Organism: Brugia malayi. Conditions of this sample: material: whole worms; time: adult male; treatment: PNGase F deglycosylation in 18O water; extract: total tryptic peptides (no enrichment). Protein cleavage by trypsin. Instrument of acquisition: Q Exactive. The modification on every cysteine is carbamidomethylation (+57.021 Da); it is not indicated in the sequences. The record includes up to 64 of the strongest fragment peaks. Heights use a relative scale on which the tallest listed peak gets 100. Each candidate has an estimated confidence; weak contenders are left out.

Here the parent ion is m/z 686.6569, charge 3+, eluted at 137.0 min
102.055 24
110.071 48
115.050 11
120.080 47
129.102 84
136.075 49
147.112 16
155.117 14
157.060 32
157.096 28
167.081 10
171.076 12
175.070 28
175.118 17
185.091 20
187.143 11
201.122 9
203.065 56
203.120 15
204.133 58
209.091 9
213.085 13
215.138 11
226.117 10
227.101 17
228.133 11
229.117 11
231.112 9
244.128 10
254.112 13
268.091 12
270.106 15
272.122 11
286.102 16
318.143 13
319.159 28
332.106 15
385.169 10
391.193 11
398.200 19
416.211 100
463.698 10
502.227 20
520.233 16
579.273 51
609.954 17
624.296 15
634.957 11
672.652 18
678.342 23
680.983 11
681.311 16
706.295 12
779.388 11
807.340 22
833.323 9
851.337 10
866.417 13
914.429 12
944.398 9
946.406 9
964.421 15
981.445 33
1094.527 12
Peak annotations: 147.11: y1; 204.13: y2; 319.16: y3; 416.21: y4; 579.27: y5; 678.34: y6; 779.39: y7; 866.42: y8; 981.45: y9; 1094.53: y10; 203.07: b2; 332.11: b3; 851.34: b8; 964.42: b9; 129.10: y1-H2O; 398.20: y4-H2O; 833.32: b8-H2O; 946.41: b9-H2O; 175.07: a2; 680.98: parent-NH3+++; 157.10: internal-PS-CO; 167.08: internal-PS-H2O; 185.09: internal-PS; 187.14: internal-TL-CO; 201.12: internal-TV; 209.09: internal-EP-H2O; 213.09: internal-PD; 215.14: internal-TL; 227.10: internal-EP; 229.12: internal-ID; 254.11: internal-PSS-H2O; 270.11: internal-PDG; 272.12: internal-PSS; 520.23: internal-PSSFT; 102.06: imm E; 120.08: imm F; 136.08: imm Y; 681.31: parent-NH3+++ M+1
Proposed peptide: SDEPSSFTLIDSTVYPDGK (prob. 99%)
PTMs: none | Theoretical neutral mass: 2056.9477 Da | Precursor mass error: +0.6 ppm | Matched intensity: 70% | Cleavages seen: 13 of 18 | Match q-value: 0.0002 | Protein: Major antigen (Bma-lfi-1.2, A0A4E9EQ38) | Residues: 250-268 | Precursor neutral mass: 2056.949 Da | Residues the ladder does not order: S1-D2, P4-T8